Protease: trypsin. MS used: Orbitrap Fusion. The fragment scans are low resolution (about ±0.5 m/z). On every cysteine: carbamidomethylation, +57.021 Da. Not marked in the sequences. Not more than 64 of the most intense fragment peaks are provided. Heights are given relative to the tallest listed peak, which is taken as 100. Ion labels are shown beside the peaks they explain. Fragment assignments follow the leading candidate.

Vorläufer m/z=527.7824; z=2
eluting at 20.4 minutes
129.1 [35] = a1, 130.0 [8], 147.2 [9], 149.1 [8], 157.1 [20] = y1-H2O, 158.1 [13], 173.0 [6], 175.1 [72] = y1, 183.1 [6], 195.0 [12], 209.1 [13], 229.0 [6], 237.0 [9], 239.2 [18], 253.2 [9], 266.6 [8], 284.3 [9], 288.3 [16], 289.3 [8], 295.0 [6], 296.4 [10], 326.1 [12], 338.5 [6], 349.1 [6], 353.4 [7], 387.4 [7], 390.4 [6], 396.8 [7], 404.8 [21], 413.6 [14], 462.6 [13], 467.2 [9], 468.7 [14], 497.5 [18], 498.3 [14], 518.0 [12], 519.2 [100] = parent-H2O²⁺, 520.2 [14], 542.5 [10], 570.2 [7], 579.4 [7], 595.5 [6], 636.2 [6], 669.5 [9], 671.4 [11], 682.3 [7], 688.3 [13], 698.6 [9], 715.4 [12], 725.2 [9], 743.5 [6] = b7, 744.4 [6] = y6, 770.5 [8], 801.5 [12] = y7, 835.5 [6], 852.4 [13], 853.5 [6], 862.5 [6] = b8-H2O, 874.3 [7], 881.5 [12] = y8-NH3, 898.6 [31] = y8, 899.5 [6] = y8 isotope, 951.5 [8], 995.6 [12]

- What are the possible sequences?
  RPGSMLTHR
Confidence: 0.99
Could also be: nothing close

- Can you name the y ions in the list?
  y1, y6, y7 and y8.

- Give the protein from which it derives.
  Metal-binding protein, possibly nucleic-acid binding protein (MSMEG_2417, A0QV19), residues 27 to 35.